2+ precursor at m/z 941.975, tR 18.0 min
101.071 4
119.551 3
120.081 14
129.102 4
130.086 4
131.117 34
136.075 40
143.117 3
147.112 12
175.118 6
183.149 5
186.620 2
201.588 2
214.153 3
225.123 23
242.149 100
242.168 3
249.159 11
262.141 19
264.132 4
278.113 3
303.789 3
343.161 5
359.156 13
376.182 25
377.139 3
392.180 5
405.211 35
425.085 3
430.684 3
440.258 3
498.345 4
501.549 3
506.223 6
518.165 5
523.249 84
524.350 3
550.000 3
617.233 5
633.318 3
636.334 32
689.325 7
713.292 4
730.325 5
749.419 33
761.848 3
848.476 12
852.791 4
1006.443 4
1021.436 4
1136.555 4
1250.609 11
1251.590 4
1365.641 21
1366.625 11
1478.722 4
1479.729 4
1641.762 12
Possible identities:
1) IQYLDNC[Carbamidomethyl]QVLIFNDK, near certain
Calculated monoisotopic mass: 1881.9295 Da | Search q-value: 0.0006 | From protein: Sacsin/Nov domain-containing protein (DDB_G0268848, Q55EK6) | Location: 1876-1890 | Taxon: Dictyostelium discoideum | Residues the ladder does not order: I1-Q2, C7-Q8
Annotation:
ion	m/z
immonium Q	101.071
immonium F	120.081
y1-H2O	129.102
y1-NH3	130.086
immonium Y	136.075
y1	147.112
a2	214.153
b2-NH3	225.123
b2	242.149
y2	262.141
internal LDN	343.161
y3-NH3	359.156
y3	376.182
internal YLD	392.180
b3	405.211
y4-NH3	506.223
internal DNC[Carbamidomethyl]Q	518.165
y4	523.249
b5	633.318
y5	636.334
y6	749.419
y7	848.476
y9	1136.555
y10	1250.609
y11	1365.641
y12	1478.722
y12 M+1	1479.729
y13	1641.762

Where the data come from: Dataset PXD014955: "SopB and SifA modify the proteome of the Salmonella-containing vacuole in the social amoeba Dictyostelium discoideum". Species listed for the study: Dictyostelium discoideum and Salmonella enterica subsp. enterica serovar Typhimurium str. 14028S. Conditions of this sample: fraction: gel slice 2. The peptides come from proteins digested with trypsin. Acquired on Q Exactive with HCD.